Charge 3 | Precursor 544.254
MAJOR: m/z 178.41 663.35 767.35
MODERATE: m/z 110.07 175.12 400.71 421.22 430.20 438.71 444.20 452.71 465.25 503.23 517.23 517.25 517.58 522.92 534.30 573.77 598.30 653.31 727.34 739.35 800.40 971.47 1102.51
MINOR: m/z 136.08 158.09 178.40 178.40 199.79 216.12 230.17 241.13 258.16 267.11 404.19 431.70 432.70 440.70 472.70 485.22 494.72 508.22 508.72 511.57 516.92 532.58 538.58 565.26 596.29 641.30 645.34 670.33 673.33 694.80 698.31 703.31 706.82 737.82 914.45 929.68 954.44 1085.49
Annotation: 175.12 y1+ +R; 485.22 y3+ +YM[+15.9949]; 598.30 y4+ +L; 727.34 y5+ +E; 432.70 y6++ +H; 465.25 b1+ +[+304.2071]-C[+57.0215]; 596.29 b2+ +M; 653.31 b3+ +G; 767.35 b4+ +N; 452.71 b5++ +H; 517.23 b6++ +E; 573.77 b7++ +L; 158.09 y1-NH3+; 258.16 y2-CH4SO+; 421.22 y3-CH4SO+; 534.30 y4-CH4SO+; 663.35 y5-CH4SO+; 800.40 y6-CH4SO+; 400.71 y6-CH4SO++; 914.45 y7-CH4SO+; 971.47 y8-CH4SO+; 1102.51 y9-CH4SO+; 444.20 b5-NH3++; 508.22 b6-H2O++; 508.72 b6-NH3++; 565.26 b7-NH3++; 739.35 a4+; 522.92 prec-CH4SO+++; 538.58 prec-NH3+++; 110.07 Imm-H; 136.08 Imm-Y
Peptide call: [+304.2071]-C[+57.0215]MGNHELYM[+15.9949]R
Probability: 99%
Chemical formula: C61[13C]7H108N18[15N]2O20S3; Calculated monoisotopic mass: 1629.7386 Da; Explained intensity: 58%; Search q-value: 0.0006; Termini: one end was not made by the enzyme; Order not fixed by the main ion series: Y8-M9

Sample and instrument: The material is from Homo sapiens. The peptides result from digestion with trypsin. Acquired on Orbitrap Fusion Lumos with HCD.